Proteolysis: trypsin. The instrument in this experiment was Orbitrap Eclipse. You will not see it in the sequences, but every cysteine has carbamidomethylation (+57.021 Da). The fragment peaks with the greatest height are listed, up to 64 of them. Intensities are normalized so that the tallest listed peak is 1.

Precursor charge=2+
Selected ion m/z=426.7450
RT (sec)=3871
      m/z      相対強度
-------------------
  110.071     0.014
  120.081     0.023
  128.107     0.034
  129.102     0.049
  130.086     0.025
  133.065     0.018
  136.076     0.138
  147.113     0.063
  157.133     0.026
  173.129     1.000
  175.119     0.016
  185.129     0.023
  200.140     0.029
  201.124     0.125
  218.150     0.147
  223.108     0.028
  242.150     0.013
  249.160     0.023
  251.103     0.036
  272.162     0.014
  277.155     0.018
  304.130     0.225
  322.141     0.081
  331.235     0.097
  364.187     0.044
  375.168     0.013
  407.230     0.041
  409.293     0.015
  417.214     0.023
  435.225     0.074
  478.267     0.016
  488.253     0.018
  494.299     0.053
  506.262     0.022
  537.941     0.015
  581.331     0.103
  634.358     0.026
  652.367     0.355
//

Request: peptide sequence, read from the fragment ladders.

A precursor at m/z 426.7450 with charge 2+ means a neutral mass of 851.475 Da.

y series, C-terminal end first, starting from the mass of water plus a proton (19.018):
y1 147.113: +128.095 = K
y2 218.150: +71.037 = A
y3 331.235: +113.085 = L/I
y4 494.299: +163.064 = Y
y5 581.331: +87.032 = S
y6 652.367: +71.036 = A
From the last y ion to the intact peptide (MH+): 200.12 = a gap that may be L/I + S, or T + V (this step gives no order)

Take a proton (1.007) as the start and read the b series from the N-terminus:
b2 201.124: +200.117 = a gap that may be L/I + S, or T + V (this step gives no order)
b3 272.162: +71.038 = A

Combined: <gap 200.117>ASYLAK. These steps give only the mass of each gap. Each L may be isoleucine.

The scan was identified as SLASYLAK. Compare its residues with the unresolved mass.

200.117 Da is SL, whose residues add up to 200.116.
Whole peptide: calculated 851.475 Da, measured 851.475.

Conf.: 99%
Fragment annotation:
129.102	y1-H2O
130.086	y1-NH3
136.076	Imm-Y
147.113	y1
157.133	int LA-CO
173.129	a2
185.129	int LA
200.140	y2-H2O
201.124	b2
218.150	y2
223.108	int SY-CO
249.160	int YL-CO
251.103	int SY
272.162	b3
277.155	int YL
304.130	int ASY-H2O
322.141	int ASY
331.235	y3
364.187	int SYL
435.225	int LASY
494.299	y4
581.331	y5
634.358	y6-H2O
652.367	y6